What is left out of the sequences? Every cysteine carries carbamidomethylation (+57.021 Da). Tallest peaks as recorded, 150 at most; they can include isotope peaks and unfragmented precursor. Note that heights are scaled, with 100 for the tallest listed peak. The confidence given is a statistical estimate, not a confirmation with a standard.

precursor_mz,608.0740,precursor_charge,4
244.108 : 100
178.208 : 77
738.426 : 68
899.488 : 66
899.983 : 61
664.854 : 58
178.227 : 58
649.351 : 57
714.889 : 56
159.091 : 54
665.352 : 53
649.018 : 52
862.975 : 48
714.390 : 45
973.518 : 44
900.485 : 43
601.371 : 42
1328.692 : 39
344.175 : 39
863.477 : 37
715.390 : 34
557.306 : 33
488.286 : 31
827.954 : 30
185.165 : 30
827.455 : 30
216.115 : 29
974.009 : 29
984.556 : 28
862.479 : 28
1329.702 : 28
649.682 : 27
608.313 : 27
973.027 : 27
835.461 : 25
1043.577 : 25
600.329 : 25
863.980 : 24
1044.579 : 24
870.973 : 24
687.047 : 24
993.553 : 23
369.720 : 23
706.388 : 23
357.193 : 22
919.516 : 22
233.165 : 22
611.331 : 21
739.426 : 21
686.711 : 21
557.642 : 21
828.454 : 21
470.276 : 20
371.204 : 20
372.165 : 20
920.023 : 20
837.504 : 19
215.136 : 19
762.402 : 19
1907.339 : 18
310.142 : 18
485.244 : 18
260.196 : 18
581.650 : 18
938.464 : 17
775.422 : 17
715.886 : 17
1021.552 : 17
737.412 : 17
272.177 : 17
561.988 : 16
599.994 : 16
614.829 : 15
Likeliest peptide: GAGWLFGAK[GG]VTNEFVHINNLK
Match confidence: almost certain, 99%
Other candidates: none
Mods: a diglycine remnant of ubiquitin on K9
Chemical formula: C112H169N31O30
Precursor error: +0.7 ppm
Explained intensity: 67%
Backbone bonds with an ion: 14 of 20
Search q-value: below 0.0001
Precursor neutral mass: 2428.267 Da
Order not shown by the fragments: G1-W4, T11-N12, L20-K21
Ions assigned:
* 159.091 = Imm-W
* 216.115 = internal-GW-CO
* 244.108 = internal-GW
* 260.196 = y2
* 344.175 = a4
* 357.193 = internal-GWL
* 369.720 = y6++
* 371.204 = internal-GAK[GG]
* 372.165 = b4
* 470.276 = y4-H2O
* 485.244 = b5
* 488.286 = y4
* 557.306 = y9++
* 599.994 = y15+++
* 600.329 = y15+++ 13C
* 601.371 = y5
* 649.018 = y16+++
* 649.351 = y16+++ 13C
* 649.682 = y16+++ 13C2
* 664.854 = y11++
* 665.352 = y11++ 13C
* 686.711 = y17+++
* 687.047 = y17+++ 13C
* 714.390 = y12++
* 714.889 = y12++ 13C
* 715.390 = y12++ 13C2
* 715.886 = y12++ 13C3
* 738.426 = y6
* 739.426 = y6 13C
* 835.461 = y13++
* 837.504 = y7
* 862.479 = y14-NH3++
* 862.975 = y14-NH3++ 13C
* 863.477 = y14-NH3++ 13C2
* 863.980 = y14-NH3++ 13C3
* 870.973 = y14++
* 899.488 = y15++
* 899.983 = y15++ 13C
* 900.485 = y15++ 13C2
* 973.027 = y16++
* 984.556 = y8
* 1328.692 = y11
* 1329.702 = y11 13C

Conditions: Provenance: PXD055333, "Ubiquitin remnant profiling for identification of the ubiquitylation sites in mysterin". Taxon: Homo sapiens. Conditions of this sample: strain: HEK293T; material: cells; genotype: mysterin RING finger mutant (H4014N) overexpression; extract: K-ε-GG ubiquitin remnant peptide enrichment. Proteolytic enzyme: trypsin. MS instrument: Orbitrap Fusion Lumos | fragmentation: HCD.